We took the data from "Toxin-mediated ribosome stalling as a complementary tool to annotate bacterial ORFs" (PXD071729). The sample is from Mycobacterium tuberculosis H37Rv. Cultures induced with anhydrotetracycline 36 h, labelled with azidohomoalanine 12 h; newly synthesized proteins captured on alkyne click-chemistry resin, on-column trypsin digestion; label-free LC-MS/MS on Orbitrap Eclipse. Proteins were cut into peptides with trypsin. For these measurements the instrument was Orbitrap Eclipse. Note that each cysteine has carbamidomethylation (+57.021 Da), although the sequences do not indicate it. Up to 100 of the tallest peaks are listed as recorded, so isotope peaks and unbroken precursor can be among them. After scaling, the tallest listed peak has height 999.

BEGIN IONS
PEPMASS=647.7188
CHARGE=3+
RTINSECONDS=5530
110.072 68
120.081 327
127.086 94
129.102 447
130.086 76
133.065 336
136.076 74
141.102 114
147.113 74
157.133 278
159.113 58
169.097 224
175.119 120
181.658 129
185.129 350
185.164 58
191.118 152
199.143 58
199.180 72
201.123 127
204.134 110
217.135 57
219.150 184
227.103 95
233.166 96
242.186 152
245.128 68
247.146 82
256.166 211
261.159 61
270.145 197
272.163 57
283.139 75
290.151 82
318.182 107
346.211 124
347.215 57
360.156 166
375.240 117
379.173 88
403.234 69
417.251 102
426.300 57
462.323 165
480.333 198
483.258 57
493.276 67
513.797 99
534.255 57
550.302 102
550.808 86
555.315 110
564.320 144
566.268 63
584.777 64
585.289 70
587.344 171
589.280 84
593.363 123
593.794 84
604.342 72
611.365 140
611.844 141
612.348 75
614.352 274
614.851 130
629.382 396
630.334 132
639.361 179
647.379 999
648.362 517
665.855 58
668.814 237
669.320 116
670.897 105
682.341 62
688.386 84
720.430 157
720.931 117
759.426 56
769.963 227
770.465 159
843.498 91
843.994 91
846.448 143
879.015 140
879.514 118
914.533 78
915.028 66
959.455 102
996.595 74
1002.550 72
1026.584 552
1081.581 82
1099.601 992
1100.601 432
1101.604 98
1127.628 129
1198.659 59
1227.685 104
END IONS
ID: LAAFVVLKPGVSATPETLK, 99%
Modifications: none | Formula: C91H153N21O25 | Monoisotopic mass: 1940.1346 Da | Precursor error: -0.0 ppm | Intensity explained: 45% | Bonds covered: 13 of 18 | Measured neutral mass: 1940.135 Da | Order not fixed by the main ion series: G10-S12, P15-L18
Interpreted peaks: 120.081 = F immonium, 129.102 = y1-H2O, 130.086 = y1-NH3, 147.113 = y1, 157.133 = a2, 185.129 = b2, 242.186 = y2-H2O, 256.166 = b3, 270.145 = internal ATP, 290.151 = internal AAF, 318.182 = internal AFV, 346.211 = internal FVV, 347.215 = internal FVV isotope, 375.240 = a4, 403.234 = b4, 417.251 = internal AFVV, 550.302 = y11^2, 550.808 = y11^2 isotope, 587.344 = y5, 614.352 = y12^2, 614.851 = y12^2 isotope, 670.897 = y13^2, 688.386 = y6, 720.430 = y14^2, 720.931 = y14^2 isotope, 759.426 = y7, 769.963 = y15^2, 770.465 = y15^2 isotope, 843.498 = y16^2, 843.994 = y16^2 isotope, 879.015 = y17^2, 879.514 = y17^2 isotope, 914.533 = y18^2, 915.028 = y18^2 isotope, 1002.550 = y10, 1081.581 = y11-H2O, 1099.601 = y11, 1100.601 = y11 isotope, 1101.604 = y11 2nd isotope, 1227.685 = y12